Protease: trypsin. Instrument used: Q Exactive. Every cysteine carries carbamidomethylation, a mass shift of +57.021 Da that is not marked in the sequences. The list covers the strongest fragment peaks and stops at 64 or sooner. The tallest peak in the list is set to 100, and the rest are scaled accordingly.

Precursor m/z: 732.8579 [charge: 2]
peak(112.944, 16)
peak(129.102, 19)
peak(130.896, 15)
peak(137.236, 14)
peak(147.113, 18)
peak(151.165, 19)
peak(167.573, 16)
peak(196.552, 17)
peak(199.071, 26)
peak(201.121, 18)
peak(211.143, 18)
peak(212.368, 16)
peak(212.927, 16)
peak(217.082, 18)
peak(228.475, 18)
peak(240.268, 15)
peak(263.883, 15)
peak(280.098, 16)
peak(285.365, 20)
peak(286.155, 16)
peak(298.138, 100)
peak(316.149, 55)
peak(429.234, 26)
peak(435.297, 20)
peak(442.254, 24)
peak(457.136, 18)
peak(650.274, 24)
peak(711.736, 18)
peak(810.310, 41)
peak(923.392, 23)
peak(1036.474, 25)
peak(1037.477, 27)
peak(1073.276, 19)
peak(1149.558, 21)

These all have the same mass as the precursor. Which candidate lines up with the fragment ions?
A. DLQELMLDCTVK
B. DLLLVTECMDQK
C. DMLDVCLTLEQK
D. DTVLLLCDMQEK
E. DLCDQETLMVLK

Which one? D, DTVLLLCDMQEK. A count of matched b and y ions gives 1 for A, 2 for B, 1 for C, 9 for D and 1 for E.

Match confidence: confident, 99%
Peak identities:
y1-H2O	129.102
y1	147.113
b2-H2O	199.071
int TV	201.121
b2	217.082
b3-H2O	298.138
b3	316.149
b4	429.234
y5	650.274
y6	810.310
y7	923.392
y8	1036.474
y8 M+1	1037.477
y9	1149.558